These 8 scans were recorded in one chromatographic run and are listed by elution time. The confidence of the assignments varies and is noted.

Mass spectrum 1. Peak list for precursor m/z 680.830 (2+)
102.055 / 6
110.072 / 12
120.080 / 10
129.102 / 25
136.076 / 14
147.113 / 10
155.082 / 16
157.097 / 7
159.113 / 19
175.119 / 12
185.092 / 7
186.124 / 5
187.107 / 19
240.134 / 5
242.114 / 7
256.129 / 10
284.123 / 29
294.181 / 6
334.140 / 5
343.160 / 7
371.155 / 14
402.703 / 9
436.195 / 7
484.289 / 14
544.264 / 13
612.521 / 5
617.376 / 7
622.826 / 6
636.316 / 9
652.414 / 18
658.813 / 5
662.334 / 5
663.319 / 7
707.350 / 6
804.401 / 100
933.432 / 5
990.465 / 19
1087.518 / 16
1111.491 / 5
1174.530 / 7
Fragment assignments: y1 +R = 175.119, y3 +SC[+71.0371] = 436.195, y5 +SI = 636.316, y6 +A = 707.350, y7 +P = 804.401, y7^2 = 402.703, y8 +E = 933.432, y9 +G = 990.465, y10 +P = 1087.518, y10^2 = 544.264, b2 +SV = 187.107, b3-H2O = 256.129, a2 = 159.113, internal-PG = 155.082, internal-SP-CO = 157.097, internal-SP = 185.092, internal-SPG = 242.114, internal-PGE = 284.123, internal-SPGE = 371.155, imm(E) = 102.055
First choice: SVSPGEPASISC[+71.0371]R
Confidence in the match: 90%

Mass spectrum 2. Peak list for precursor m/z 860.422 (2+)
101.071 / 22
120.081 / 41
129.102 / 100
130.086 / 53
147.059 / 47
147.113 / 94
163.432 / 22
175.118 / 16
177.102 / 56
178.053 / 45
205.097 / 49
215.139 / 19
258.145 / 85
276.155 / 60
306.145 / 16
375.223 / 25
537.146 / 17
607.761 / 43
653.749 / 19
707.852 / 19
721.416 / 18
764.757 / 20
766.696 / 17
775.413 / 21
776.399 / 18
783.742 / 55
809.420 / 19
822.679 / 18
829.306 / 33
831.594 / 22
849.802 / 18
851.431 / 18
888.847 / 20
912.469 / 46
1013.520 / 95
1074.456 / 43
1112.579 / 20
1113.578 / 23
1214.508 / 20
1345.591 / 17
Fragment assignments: y1 +K = 147.113, y2 +E = 276.155, y3 +V = 375.223, y7 = 775.413, y8 +H = 912.469, y9 +T = 1013.520, y10 +V = 1112.579, y12^2 +C[+71.0371]Q = 707.852, b2 +GF = 205.097, b3 +T = 306.145, b9 = 1074.456, y1-H2O = 129.102, y1-NH3 = 130.086, y2-H2O = 258.145, b11-H2O = 1214.508, b11-H2O^2 = 607.761, a2 = 177.102, internal-TI = 215.139, imm(Q) = 101.071, imm(F) = 120.081, y10 isotope = 1113.578
First choice: GFTC[+71.0371]QVTHEGTIVEK
Confidence in the match: 90%

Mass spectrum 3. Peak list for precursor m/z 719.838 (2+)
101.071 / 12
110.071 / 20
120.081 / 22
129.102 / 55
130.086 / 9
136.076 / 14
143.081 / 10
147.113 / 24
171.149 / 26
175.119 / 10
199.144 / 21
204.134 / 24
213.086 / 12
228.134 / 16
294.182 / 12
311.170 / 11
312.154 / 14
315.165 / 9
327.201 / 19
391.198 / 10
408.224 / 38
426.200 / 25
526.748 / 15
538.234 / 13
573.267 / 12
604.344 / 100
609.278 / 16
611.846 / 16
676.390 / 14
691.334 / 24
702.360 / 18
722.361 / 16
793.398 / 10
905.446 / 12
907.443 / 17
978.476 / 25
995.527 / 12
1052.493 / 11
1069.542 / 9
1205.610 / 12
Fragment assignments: y1 +K = 147.113, y2 +G = 204.134, y7 = 905.446, y11^2 = 691.334, y1-H2O = 129.102, y1-NH3 = 130.086, y3-NH3 = 315.165, imm(Q) = 101.071, imm(F) = 120.081
First choice: GSNFQW[Dioxidation]NQLQGK
Confidence in the match: 35%
Not ruled out: another sequence or form, probability 65%

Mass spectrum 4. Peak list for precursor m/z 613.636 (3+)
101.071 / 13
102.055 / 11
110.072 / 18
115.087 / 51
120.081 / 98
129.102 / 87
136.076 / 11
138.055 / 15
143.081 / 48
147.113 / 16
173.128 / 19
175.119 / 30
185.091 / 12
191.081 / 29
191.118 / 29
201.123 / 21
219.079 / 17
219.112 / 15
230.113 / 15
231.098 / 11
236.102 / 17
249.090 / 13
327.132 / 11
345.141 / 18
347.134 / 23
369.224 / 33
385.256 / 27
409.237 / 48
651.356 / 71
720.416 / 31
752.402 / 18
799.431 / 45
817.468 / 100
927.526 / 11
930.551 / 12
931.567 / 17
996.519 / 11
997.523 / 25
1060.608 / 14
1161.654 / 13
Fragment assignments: y1 +R = 175.119, y7 = 799.431, y8 +K = 927.526, b2 +FA = 219.112, a2 = 191.118, imm(E) = 102.055, imm(F) = 120.081
First choice: FATVEM[Oxidation]TDKPVDEALR with an M+1 precursor
Confidence in the match: 65%
Not ruled out: another sequence or form, probability 35%

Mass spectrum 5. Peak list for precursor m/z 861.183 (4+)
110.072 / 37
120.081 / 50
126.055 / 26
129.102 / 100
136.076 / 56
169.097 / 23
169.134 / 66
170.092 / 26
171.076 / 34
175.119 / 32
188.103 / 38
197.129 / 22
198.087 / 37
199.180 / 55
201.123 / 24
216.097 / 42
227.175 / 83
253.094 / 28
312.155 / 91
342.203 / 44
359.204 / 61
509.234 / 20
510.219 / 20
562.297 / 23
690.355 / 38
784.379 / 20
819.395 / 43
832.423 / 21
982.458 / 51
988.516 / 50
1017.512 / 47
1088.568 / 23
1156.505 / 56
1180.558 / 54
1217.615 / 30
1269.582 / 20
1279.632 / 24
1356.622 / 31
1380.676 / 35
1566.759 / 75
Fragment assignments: y1 +R = 175.119, y5 = 562.297, y6 +Q = 690.355, y7 +E = 819.395, y8 +Y = 982.458, y9 +C[+71.0371] = 1156.505, y10 +L = 1269.582, y11 +S = 1356.622, y13 +PL = 1566.759, y17^2 = 988.516, b2 +QS = 216.097, b2-H2O = 198.087, b5-H2O = 509.234, b5-NH3 = 510.219, a2 = 188.103, internal-PA = 169.097, internal-PV-CO = 169.134, internal-PV = 197.129, internal-LS = 201.123, internal-HD = 253.094, internal-PVD = 312.155, imm(H) = 110.072, imm(Y) = 136.076
First choice: QSPVDINTSTAVHDPALKPLSLC[+71.0371]YEQATSQR with an M+1 precursor
Confidence in the match: 80%
Not ruled out: QSPVDIN[+0.9840]TSTAVHDPALKPLSLC[+71.0371]YEQATSQR, probability 10%
The 1 Da shift has two readings: isotope or deamidation.

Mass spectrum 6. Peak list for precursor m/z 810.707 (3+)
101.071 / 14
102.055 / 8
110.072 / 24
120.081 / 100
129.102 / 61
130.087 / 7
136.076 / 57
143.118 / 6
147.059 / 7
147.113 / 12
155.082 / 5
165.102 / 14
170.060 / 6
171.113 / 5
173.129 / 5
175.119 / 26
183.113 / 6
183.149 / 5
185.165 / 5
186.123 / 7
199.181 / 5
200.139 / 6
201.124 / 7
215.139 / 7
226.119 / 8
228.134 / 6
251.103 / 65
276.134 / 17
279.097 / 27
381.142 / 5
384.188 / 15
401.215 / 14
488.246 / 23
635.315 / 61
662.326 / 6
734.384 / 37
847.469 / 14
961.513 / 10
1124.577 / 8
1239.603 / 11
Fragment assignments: y1 +R = 175.119, y3 +PE = 401.215, y4 +S = 488.246, y5 +F = 635.315, y6 +V = 734.384, y7 +L = 847.469, y8 +N = 961.513, y9 +Y = 1124.577, y10 +D = 1239.603, b2 +N[+0.9840]Y = 279.097, y3-NH3 = 384.188, a2 = 251.103, internal-NL-CO = 200.139, internal-NL = 228.134, internal-FQ = 276.134, imm(Q) = 101.071, imm(E) = 102.055, imm(F) = 120.081, imm(Y) = 136.076
First choice: N[+0.9840]YFQC[+71.0371]NGYKDYNLVFSPER with an M+1 precursor
Confidence in the match: 65%
Not ruled out: NYFQC[+71.0371]NGYKDYNLVFSPER with an M+2 precursor, probability 20%; another sequence or form, probability 15%
The 1 Da shift has two readings: isotope or deamidation.

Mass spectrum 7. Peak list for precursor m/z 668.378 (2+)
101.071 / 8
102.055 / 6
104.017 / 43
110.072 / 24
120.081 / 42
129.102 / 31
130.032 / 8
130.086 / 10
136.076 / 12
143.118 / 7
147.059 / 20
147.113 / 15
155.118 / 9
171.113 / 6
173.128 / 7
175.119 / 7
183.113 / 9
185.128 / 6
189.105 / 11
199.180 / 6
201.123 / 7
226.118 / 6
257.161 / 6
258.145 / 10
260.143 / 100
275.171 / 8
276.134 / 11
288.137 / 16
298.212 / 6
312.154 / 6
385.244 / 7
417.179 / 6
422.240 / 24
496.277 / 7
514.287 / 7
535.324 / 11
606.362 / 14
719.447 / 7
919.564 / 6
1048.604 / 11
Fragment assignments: y1 +K = 147.113, y2 +Q = 275.171, y3 +F = 422.240, y4 +I = 535.324, y5 +A = 606.362, y6 +I = 719.447, y8 +SL = 919.564, y9 +E = 1048.604, b2 +C[+71.0371]I = 288.137, b3 +E = 417.179, y1-H2O = 129.102, y1-NH3 = 130.086, y2-H2O = 257.161, y2-NH3 = 258.145, a1 = 147.059, a2 = 260.143, internal-SL-CO = 173.128, internal-SL-H2O = 183.113, internal-IA = 185.128, internal-SL = 201.123, internal-FQ = 276.134, internal-LIA = 298.212, internal-SLIA = 385.244, imm(Q) = 101.071, imm(E) = 102.055, imm(F) = 120.081
First choice: C[+71.0371]IESLIAIFQK
Confidence in the match: 90%

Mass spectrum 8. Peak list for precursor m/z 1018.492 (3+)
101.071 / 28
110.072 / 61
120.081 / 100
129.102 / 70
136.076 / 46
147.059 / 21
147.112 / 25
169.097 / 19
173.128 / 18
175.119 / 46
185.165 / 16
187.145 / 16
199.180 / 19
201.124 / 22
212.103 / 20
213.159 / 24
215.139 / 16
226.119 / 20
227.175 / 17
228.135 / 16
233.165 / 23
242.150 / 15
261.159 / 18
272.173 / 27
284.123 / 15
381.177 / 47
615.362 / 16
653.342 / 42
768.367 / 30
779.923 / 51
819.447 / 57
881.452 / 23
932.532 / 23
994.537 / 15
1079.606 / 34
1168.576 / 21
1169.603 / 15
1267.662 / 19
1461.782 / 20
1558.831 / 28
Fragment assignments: y1 +R = 175.119, y6 = 615.362, y8 +GF = 819.447, y9 +I = 932.532, y10 +F = 1079.606, y14 = 1461.782, y15 +P = 1558.831, y15^2 = 779.923, b2 +IV = 213.159, a2 = 185.165, internal-PAD = 284.123, internal-PPAD = 381.177, imm(F) = 120.081
First choice: IVMIGDGATDM[+15.9949]EAC[+71.0371]PPADVFIGFGGNVIR with an M+1 precursor
Confidence in the match: 50%
Not ruled out: IVM[+15.9949]IGDGATDMEAC[+71.0371]PPADVFIGFGGNVIR with an M+1 precursor, probability 40%
These differ only in where the modification sits.

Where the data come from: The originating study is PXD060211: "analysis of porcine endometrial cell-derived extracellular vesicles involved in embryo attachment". Sample: Sus scrofa domesticus. Conditions of this sample: strain: primary endometrial cells; material: extracellular vesicles from cell culture medium; medium: DMEM without fetal bovine serum. Proteins were subjected to digestion with trypsin. The peptides were measured on Q Exactive.